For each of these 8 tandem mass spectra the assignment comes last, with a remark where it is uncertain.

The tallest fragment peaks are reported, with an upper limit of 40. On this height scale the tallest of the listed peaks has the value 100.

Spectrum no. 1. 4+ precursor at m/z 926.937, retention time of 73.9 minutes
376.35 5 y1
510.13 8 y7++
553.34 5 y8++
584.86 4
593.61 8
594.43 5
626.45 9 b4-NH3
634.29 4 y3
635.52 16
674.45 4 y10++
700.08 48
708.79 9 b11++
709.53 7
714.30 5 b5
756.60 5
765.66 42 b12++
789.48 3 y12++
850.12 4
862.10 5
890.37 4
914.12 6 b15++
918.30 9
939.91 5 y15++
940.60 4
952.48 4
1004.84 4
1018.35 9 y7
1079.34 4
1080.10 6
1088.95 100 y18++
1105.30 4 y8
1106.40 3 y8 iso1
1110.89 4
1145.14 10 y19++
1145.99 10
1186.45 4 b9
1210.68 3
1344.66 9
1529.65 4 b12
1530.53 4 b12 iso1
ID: [+229.1629]-QADVADQQTTELPAEN[+0.9840]GETENQSPASEEEK[+229.1629], 75%

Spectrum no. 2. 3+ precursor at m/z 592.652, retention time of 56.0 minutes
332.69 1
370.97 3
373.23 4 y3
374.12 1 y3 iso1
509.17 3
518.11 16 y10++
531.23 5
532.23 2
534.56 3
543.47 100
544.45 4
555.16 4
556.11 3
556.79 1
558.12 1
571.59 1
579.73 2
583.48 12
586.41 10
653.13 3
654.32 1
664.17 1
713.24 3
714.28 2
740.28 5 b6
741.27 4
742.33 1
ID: [+229.1629]-GEGPAVPGDTPPPTPR via the M+2 peak, 45%

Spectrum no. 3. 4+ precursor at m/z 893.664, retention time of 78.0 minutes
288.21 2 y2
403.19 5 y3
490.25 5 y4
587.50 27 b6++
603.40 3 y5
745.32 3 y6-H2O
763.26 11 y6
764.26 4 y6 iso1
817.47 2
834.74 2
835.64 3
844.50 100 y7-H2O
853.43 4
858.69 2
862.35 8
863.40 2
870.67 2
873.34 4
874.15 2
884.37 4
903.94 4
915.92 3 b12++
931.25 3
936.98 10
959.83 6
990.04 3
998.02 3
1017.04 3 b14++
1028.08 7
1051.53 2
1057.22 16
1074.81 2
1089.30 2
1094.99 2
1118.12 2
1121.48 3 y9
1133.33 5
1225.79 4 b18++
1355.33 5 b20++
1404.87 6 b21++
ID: [+229.1629]-NNQETK[+229.1629]PSDDENSDNSSEC[+57.0215]VVC[+57.0215]LSDLR via the M+1 peak, 85%
Modifications: a TMT 6/10/11-plex tag on the N-terminus, a TMT 6/10/11-plex tag on K6, carbamidomethylation on C19 and carbamidomethylation on C22 | Explained intensity: 64% | Bond coverage: 10 of 26 | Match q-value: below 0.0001

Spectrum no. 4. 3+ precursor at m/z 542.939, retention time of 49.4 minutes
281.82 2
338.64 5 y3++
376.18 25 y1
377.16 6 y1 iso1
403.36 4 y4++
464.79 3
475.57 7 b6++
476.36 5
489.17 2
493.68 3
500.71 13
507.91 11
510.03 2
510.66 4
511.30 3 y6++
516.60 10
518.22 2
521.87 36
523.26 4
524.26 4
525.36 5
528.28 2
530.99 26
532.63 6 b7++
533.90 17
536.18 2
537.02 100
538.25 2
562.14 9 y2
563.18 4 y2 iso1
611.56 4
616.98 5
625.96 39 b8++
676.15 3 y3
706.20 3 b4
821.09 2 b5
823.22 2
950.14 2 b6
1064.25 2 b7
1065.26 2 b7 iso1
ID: [+229.1629]-SC[+57.0215]QTDENWK[+229.1629] via the M+1 peak, 99%
Modifications: a TMT 6/10/11-plex tag on the N-terminus, carbamidomethylation on C2 and a TMT 6/10/11-plex tag on K9 | Explained intensity: 31% | Bond coverage: 6 of 8 | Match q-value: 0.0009

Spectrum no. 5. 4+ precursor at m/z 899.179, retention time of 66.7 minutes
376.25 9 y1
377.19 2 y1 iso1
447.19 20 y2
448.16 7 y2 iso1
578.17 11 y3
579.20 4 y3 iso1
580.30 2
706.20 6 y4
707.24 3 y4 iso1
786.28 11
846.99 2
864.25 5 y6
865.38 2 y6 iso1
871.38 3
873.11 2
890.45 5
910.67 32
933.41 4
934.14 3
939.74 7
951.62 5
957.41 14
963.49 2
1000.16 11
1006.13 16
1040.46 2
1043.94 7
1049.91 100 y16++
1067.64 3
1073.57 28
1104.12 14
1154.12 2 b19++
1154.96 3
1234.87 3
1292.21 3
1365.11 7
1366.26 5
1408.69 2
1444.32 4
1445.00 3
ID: [+229.1629]-NLGGLETEDDYGYQGHVQTC[+57.0215]NFSAQMAK[+229.1629] via the M+2 peak, 45% / [+229.1629]-N[+0.9840]LGGLETEDDYGYQGHVQTC[+57.0215]NFSAQMAK[+229.1629] via the M+1 peak, 35%
The 1 Da shift has two readings: isotope or deamidation.

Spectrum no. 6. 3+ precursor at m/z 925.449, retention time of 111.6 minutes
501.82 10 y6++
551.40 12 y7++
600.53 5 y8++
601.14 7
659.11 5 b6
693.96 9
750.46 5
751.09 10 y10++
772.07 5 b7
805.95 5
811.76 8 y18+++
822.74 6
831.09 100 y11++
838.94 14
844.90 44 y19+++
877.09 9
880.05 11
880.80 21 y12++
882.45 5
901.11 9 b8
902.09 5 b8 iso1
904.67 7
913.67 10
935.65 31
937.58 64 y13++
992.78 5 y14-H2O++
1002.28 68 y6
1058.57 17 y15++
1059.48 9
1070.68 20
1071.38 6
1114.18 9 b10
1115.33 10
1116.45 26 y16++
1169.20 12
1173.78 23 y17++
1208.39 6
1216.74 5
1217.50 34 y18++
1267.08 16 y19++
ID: LEVSDDLENVC[+57.0215]NWVVDTC[+57.0215]LHK[+229.1629], 99%
Modifications: carbamidomethylation on C11, carbamidomethylation on C18 and a TMT 6/10/11-plex tag on K21 | Explained intensity: 73% | Bond coverage: 13 of 20 | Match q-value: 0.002

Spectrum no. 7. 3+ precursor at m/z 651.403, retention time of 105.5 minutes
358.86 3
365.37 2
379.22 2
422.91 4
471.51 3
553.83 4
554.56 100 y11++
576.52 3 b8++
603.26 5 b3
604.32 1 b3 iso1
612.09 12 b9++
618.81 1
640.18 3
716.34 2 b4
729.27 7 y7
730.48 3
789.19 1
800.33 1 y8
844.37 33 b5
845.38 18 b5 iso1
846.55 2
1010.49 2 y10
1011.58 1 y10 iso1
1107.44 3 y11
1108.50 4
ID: [+229.1629]-LFLLQPPLAPSGLSLR via the M+1 peak, 90%
Modifications: a TMT 6/10/11-plex tag on the N-terminus | Explained intensity: 86% | Bond coverage: 6 of 15 | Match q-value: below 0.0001

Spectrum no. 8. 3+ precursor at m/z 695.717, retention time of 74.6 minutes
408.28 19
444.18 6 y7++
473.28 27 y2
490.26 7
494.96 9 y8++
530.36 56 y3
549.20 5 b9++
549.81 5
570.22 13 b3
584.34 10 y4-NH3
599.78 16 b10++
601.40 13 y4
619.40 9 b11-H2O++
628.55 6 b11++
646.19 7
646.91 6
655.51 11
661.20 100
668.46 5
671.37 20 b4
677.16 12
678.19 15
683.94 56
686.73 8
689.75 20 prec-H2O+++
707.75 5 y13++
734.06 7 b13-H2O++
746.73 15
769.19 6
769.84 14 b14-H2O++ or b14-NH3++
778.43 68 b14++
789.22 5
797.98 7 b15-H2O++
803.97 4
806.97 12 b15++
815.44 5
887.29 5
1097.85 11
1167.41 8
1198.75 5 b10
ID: [+229.1629]-LNITPNSGATGNN[+0.9840]AGPK[+229.1629], 45% / [+229.1629]-LNITPNSGATGN[+0.9840]NAGPK[+229.1629], 40%
The peaks do not settle the modification site.

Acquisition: Sampled organism(s): Mus musculus. The sample was digested using trypsin. Fragmented using CID. Fragment tolerance: 0.5 m/z.